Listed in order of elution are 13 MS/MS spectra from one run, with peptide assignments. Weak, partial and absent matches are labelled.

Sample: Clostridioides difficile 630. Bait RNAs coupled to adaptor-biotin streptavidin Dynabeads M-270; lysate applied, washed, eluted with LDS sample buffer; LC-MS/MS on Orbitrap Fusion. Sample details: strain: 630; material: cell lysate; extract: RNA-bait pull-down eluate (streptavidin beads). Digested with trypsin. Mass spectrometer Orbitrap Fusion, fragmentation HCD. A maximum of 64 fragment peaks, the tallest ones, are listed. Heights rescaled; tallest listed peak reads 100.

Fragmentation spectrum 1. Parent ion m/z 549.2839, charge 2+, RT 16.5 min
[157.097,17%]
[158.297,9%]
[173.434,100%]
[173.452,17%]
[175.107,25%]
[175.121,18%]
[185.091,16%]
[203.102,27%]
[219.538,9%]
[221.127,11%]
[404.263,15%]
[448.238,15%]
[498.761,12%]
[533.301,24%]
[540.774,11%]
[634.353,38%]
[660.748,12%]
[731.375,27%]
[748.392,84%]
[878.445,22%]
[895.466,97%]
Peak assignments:
175.107  a2
175.121  y1
185.091  b2-H2O
203.102  b2
404.263  y3
448.238  y7(2+)
498.761  y8(2+)
533.301  y4
540.774  precursor-NH3(2+)
634.353  y5
731.375  y6-NH3
748.392  y6
878.445  y7-NH3
895.466  y7
Ranking:
- TTFNTETKR | 0.99
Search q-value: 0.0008
Order taken from the database: T7-K8

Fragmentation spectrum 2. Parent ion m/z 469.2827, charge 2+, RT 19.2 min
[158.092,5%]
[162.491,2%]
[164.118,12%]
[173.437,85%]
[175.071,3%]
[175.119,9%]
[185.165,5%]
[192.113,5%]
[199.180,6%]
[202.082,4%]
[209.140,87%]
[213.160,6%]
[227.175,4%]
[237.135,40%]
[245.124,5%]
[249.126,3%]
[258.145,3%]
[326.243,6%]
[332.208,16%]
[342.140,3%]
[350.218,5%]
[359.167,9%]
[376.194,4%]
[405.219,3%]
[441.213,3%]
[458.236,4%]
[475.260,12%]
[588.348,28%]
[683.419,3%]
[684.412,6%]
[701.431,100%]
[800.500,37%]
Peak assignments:
158.092  y1-NH3
175.119  y1
185.165  internal VI-CO
199.180  internal II-CO
202.082  internal NS
209.140  a2
213.160  internal VI
227.175  internal II
237.135  b2
245.124  y2-NH3
326.243  internal VII
332.208  b3-H2O
350.218  b3
359.167  y3-NH3
376.194  y3
458.236  y4-NH3
475.260  y4
588.348  y5
683.419  y6-H2O
701.431  y6
800.500  y7
Ranking:
- HVIIVNSR | 0.99
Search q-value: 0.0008
Order taken from the database: N6-S7

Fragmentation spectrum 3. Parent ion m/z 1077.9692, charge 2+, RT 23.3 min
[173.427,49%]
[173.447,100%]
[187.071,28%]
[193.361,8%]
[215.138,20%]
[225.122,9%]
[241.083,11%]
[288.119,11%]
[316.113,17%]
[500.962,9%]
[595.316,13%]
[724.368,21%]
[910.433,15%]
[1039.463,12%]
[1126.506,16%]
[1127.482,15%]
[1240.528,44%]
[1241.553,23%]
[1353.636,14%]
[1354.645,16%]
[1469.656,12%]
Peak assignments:
215.138  a2
225.122  b2-H2O
288.119  internal SEA
316.113  internal GEE
595.316  y4
724.368  y5
910.433  y7
1039.463  y8
1126.506  y9
1240.528  y10
1353.636  y11
1354.645  y11 M+1
Ranking:
- ELGEEEDINSEADEYREK | 0.90
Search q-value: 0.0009
Order taken from the database: E1-D7, A12-D13, Y15-K18

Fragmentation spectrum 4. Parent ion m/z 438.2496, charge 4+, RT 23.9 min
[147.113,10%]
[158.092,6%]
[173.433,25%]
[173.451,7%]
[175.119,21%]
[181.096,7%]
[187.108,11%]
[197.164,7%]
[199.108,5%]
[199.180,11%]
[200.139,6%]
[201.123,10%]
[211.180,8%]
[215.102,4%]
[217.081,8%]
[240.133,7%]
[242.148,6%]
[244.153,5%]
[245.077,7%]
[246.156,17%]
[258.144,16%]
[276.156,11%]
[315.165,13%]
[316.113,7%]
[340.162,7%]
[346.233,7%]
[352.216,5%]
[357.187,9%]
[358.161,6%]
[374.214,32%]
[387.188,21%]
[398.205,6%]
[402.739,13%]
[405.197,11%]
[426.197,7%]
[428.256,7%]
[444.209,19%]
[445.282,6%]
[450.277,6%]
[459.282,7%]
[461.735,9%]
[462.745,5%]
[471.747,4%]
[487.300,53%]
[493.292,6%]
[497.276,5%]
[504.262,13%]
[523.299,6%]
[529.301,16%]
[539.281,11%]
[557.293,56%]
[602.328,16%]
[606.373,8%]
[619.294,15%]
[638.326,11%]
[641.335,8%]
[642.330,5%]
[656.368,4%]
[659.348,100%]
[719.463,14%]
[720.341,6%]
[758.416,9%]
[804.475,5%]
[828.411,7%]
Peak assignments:
147.113  y1
199.180  a2
258.144  y2-H2O
276.156  y2
387.188  y3-H2O
405.197  y3
450.277  b8-H2O(2+)
459.282  b8(2+)
504.262  y4
606.373  b5
619.294  y5
719.463  b6
720.341  y6
Ranking:
- LIKHNIPTITDVEEK | 0.99
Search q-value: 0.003
Order taken from the database: L1-N5, P7-T8
Likely co-fragmented peptide: KADELVGDLQAR, charge 3, m/z 438.91; its peaks: y1 175.119, b2 200.139, y2 246.156, b3 315.165, y3 374.214, b4 444.209, y4 487.300, b5 557.293, y5 602.328, y6 659.348, y7 758.416, b8 828.411

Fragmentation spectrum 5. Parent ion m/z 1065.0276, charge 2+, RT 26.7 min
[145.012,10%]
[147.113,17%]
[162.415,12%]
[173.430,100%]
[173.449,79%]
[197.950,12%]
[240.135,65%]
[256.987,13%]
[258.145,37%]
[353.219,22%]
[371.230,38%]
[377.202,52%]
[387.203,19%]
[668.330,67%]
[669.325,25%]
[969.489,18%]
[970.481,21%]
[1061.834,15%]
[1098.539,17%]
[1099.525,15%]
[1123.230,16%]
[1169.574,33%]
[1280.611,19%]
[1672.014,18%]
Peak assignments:
147.113  y1
240.135  b2-H2O
258.145  b2
353.219  b3-H2O
371.230  b3
377.202  y3
668.330  y5
969.489  y8
1098.539  y9
1169.574  y10
1280.611  y11-NH3
Ranking:
- EKIEAFNQAESTIYQTEK | 0.90
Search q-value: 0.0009
Order taken from the database: E1-K2, E4-Q8, S11-I13, Y14-Q15, T16-E17

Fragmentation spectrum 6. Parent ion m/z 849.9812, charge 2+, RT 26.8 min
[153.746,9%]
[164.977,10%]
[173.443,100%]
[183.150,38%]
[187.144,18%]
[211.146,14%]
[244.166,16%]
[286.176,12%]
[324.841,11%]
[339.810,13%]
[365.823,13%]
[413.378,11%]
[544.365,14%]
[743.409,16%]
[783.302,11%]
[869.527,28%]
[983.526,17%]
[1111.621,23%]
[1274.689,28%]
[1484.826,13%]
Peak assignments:
187.144  a2
544.365  y4
869.527  y7
1111.621  y10
1274.689  y11
1484.826  y13
Ranking:
- TLPIYGGQPIDRQIK | 0.90
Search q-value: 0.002
Order taken from the database: T1-L2, P3-I4, G6-Q8, P9-D11, R12-K15

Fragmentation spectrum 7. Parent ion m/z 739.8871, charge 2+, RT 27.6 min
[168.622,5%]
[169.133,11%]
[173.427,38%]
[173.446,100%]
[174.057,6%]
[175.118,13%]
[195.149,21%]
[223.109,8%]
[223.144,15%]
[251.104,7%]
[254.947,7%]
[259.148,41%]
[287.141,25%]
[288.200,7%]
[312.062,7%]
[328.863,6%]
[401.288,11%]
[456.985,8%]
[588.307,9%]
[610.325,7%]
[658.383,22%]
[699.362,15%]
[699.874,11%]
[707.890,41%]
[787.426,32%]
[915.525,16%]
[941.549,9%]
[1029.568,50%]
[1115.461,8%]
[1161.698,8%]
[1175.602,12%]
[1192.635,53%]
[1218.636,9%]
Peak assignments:
174.057  b1
175.118  y1
259.148  a2
287.141  b2
288.200  y2
401.288  y3
588.307  y9-NH3(2+)
658.383  y5
787.426  y6
915.525  y7
1029.568  y8
1175.602  y9-NH3
1192.635  y9
Ranking:
- (+42.01)-MLYNKEQELLR | 0.99
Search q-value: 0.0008
Order taken from the database: Q7-E8

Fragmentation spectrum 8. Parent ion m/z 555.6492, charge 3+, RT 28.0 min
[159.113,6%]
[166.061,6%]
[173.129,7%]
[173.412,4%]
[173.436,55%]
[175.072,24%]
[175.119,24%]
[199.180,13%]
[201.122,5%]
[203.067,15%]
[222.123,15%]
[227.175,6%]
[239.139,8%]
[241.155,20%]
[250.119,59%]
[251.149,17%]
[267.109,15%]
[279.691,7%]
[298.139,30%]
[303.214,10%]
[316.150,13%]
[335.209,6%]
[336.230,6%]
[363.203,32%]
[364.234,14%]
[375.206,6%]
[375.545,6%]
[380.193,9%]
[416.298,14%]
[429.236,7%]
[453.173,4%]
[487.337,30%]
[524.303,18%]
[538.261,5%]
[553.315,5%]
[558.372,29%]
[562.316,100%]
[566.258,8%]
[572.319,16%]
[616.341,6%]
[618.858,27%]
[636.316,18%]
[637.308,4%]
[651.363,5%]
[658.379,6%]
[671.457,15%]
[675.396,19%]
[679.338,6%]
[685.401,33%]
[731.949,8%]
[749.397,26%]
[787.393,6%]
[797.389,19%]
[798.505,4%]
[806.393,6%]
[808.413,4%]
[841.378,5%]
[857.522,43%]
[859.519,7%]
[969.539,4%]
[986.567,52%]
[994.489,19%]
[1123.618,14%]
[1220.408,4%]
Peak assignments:
173.129  internal SI-CO
175.072  a2
175.119  y1
199.180  internal II-CO
201.122  internal SI
203.067  b2
227.175  internal II
251.149  internal IH
267.109  internal HE
279.691  y5(2+)
298.139  b3-H2O
303.214  y2
316.150  b3
336.230  y6(2+)
364.234  internal IIH
380.193  internal IHE
416.298  y3
429.236  b4
453.173  internal HEGE
487.337  y4
524.303  b5-H2O
553.315  y10-H2O(2+)
558.372  y5
562.316  y10(2+)
618.858  y11(2+)
671.457  y6
675.396  y12(2+)
731.949  y13(2+)
808.413  b7
857.522  y8
969.539  y9-NH3
986.567  y9
994.489  b9
1123.618  y10
Ranking:
- DSIIIHEGELAALKR | 0.99
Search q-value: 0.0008
Order taken from the database: D1-S2, G8-E9

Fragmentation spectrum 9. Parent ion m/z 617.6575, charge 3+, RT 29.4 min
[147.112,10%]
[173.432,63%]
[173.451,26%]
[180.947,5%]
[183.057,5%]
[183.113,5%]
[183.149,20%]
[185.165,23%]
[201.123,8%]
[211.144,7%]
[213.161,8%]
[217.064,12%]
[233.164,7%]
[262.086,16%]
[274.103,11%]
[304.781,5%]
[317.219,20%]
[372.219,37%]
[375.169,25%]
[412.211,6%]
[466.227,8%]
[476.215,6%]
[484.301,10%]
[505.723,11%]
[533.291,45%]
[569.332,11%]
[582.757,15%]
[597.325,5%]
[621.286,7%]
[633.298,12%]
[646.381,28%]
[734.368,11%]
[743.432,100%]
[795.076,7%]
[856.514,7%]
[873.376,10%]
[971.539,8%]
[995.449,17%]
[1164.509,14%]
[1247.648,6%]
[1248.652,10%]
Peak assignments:
147.112  y1
183.113  internal IS-H2O
183.149  internal LP-CO
201.123  internal IS
211.144  internal LP
262.086  b2
274.103  internal SEG
317.219  y3
372.219  y7(2+)
375.169  b3
476.215  b4
533.291  y5
597.325  internal PISEGI
646.381  y6
743.432  y7
856.514  y8
971.539  y9
995.449  b8
1247.648  y11
Ranking:
- M(+15.99)NITKFEDLPISEGIK | 0.99
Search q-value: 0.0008
Order taken from the database: M1-N2, F6-E7, S12-E13, G14-I15

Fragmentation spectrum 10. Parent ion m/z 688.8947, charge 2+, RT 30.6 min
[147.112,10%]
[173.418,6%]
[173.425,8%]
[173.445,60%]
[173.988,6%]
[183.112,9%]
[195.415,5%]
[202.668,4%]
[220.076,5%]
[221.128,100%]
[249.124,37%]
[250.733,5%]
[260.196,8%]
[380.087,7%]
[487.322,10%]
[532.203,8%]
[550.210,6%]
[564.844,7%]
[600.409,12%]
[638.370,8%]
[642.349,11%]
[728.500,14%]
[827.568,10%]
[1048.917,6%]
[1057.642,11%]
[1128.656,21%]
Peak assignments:
147.112  y1
221.128  a2
249.124  b2
260.196  y2
487.322  y4
532.203  b5-H2O
550.210  b5
564.844  y10(2+)
600.409  y5
638.370  y11(2+)
728.500  y6
827.568  y7
1057.642  y9
1128.656  y10
Ranking:
- TFADDVKILNIK | 0.99
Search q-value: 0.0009
Order taken from the database: L9-N10

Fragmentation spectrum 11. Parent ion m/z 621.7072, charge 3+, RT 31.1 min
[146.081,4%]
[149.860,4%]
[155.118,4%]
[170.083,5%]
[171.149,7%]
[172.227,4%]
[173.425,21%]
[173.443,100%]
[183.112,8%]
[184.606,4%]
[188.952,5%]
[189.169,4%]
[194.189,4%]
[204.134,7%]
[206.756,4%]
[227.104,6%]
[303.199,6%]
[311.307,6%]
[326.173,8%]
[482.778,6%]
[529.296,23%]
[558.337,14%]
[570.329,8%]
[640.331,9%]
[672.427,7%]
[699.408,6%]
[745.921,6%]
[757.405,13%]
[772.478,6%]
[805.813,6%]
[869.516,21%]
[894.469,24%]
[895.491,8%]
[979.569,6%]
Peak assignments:
558.337  y5
699.408  b7
772.478  y7
869.516  y8
Ranking:
- EAGTKVIPVVPTIALAQR | 0.60

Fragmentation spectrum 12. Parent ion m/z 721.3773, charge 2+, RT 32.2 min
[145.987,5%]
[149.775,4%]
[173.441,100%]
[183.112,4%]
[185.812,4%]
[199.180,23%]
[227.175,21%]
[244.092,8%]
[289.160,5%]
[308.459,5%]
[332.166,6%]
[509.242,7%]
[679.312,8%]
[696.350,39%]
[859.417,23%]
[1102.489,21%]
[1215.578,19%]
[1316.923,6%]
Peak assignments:
199.180  a2
227.175  b2
244.092  internal NE
289.160  y2
679.312  y5-NH3
696.350  y5
859.417  y6
1102.489  y8
1215.578  y9
Ranking:
- ILLNEYPFYNR | 0.99
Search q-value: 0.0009
Order taken from the database: N4-E5, P7-Y9, N10-R11

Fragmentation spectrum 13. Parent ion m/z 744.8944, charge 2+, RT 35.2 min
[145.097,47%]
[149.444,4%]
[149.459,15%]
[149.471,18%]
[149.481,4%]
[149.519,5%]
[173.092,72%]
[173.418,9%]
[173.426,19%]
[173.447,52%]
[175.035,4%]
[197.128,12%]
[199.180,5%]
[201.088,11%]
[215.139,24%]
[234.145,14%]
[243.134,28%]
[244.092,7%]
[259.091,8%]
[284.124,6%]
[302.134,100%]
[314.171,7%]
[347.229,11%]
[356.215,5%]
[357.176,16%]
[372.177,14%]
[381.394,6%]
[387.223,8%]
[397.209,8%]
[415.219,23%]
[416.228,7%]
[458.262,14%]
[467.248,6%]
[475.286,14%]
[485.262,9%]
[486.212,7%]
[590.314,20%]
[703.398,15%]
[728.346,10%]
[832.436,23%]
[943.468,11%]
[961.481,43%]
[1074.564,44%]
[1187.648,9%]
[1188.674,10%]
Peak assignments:
145.097  a2
173.092  b2
201.088  internal AE
215.139  internal EI-CO
234.145  y2
243.134  internal EI
244.092  internal DQ
259.091  internal EE
284.124  b3-H2O
302.134  b3
314.171  internal AEI
347.229  y3
356.215  internal EIL
357.176  internal IDQ
372.177  internal LEE
387.223  a4
397.209  b4-H2O
415.219  b4
458.262  y4-NH3
475.286  y4
485.262  internal EILE
590.314  y5
703.398  y6
832.436  y7
943.468  y8-H2O
961.481  y8
1074.564  y9
1187.648  y10
Ranking:
- TAEILEEIDQLSK | 0.99
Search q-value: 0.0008
Order taken from the database: T1-A2, S12-K13